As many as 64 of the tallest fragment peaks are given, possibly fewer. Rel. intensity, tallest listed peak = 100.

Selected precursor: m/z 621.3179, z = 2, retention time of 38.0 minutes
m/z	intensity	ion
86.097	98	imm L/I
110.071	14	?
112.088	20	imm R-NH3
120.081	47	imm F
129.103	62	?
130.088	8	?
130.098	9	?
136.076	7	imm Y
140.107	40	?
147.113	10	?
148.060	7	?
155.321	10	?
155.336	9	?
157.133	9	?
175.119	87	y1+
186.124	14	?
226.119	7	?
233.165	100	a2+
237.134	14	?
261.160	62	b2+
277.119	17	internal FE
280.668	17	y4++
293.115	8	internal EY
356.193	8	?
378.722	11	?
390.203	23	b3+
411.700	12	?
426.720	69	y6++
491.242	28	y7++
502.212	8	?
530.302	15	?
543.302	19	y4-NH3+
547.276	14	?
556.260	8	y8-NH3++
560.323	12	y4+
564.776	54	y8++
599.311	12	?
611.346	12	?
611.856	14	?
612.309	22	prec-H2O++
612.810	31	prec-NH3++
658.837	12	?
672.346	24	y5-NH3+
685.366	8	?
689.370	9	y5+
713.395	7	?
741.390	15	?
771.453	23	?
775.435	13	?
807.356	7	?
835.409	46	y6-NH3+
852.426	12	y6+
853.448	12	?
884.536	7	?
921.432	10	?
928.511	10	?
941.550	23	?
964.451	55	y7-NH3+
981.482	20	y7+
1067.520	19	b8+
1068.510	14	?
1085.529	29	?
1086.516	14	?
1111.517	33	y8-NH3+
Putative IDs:
1. IFEYETQRR | confident, 99%
Mods: none
Chemical formula: C55H84N16O17
Theoretical neutral mass: 1240.6200 Da
Error: +1.0 ppm
Share of listed intensity explained: 64%
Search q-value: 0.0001
Organism: Homo sapiens
Residues whose order the peaks leave open: T6-R8

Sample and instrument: Sample: Homo sapiens. Total extracts run on SDS-PAGE; histone and SNAP-H3.3 bands excised, propionylated, trypsin digested, C8 StageTip cleaned; C18 nanoLC 50-min gradient, Q Exactive HF DDA top10. The sample: strain: U2OS; material: cells (histone gel bands from total extract). The proteins underwent trypsin digestion. Acquisition details: instrument Q Exactive HF, fragmentation HCD.